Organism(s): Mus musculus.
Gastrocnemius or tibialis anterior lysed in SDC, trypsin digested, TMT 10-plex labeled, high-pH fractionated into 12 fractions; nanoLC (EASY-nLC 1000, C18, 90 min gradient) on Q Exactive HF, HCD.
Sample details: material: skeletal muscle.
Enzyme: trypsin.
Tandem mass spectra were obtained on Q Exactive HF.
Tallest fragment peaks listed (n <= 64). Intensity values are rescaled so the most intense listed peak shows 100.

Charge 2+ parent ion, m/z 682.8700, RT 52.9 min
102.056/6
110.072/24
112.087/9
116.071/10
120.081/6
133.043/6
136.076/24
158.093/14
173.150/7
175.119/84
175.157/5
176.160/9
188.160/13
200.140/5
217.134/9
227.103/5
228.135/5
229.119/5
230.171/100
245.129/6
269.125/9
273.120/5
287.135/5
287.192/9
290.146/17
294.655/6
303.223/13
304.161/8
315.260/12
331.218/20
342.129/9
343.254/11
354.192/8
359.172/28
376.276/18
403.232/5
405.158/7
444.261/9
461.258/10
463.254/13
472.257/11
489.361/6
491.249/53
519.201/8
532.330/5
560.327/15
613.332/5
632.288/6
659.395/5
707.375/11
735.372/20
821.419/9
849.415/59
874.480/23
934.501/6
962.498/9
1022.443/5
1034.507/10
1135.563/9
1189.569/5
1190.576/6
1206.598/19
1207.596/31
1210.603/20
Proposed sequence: [+229.1629]-TC[+57.0215]PFNIVER
Certainty: highly likely
Lower-ranked matches: none
Mods: a TMT 6/10/11-plex tag on the N-terminus and carbamidomethylation on C2
Formula: C57[13C]4H98N15[15N]O17S
Calculated monoisotopic mass: 1363.7121 Da
Error: +9.8 ppm
Intensity explained: 59%
Cleavages seen: 7 of 8
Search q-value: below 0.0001
Protein's organism: Mus musculus
Measured neutral mass: 1363.725 Da
Order not shown by the fragments: P3-F4
Matched peaks:
230.17 cleaved tag
175.12 y1
849.42 b5
491.25 b2
359.17 int. PFN
874.48 y7
735.37 b4
331.22 b1
158.09 y1-17
463.25 a2
303.22 a1
472.26 int. PFNI
707.38 a4
1034.51 y8
821.42 a5
112.09 imm. R-17
962.50 b6
304.16 y2
519.20 int. C[+57.0215]PFN
405.16 int. C[+57.0215]PF
102.06 imm. E
120.08 imm. F
133.04 imm. C(cam)
934.50 a6
403.23 y3
613.33 y5-17
287.14 y2-17